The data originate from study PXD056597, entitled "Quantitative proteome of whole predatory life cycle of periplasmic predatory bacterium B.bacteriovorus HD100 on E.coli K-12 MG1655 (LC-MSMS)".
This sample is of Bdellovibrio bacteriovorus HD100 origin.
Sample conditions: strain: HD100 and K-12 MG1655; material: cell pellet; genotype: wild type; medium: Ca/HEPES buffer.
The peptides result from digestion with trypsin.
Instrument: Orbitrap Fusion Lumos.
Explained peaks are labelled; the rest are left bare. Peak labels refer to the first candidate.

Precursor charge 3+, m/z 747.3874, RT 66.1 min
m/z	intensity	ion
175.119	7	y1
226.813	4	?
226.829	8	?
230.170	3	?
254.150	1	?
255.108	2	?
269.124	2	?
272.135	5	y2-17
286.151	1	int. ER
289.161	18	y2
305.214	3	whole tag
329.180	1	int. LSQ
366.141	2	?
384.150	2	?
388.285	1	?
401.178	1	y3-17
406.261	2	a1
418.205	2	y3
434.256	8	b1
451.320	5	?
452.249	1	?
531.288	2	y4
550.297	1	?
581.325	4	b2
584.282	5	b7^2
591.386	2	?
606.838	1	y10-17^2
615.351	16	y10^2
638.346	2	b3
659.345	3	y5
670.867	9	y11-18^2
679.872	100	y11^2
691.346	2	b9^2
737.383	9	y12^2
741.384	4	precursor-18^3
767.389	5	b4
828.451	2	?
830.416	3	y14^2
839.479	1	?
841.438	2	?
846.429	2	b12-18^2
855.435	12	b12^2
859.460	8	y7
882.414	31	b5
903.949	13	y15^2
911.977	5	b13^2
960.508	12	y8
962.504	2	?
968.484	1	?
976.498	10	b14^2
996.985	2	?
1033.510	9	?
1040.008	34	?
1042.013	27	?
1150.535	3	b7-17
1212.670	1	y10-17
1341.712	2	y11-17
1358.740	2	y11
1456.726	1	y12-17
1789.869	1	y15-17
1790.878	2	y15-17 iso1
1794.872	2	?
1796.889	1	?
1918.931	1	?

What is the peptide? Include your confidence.
[TMTpro]-EFGEDERLTLSQIENR (almost certain)

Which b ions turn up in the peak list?
b1, b2, b3, b4, b5, b7, b9, b12, b13 and b14.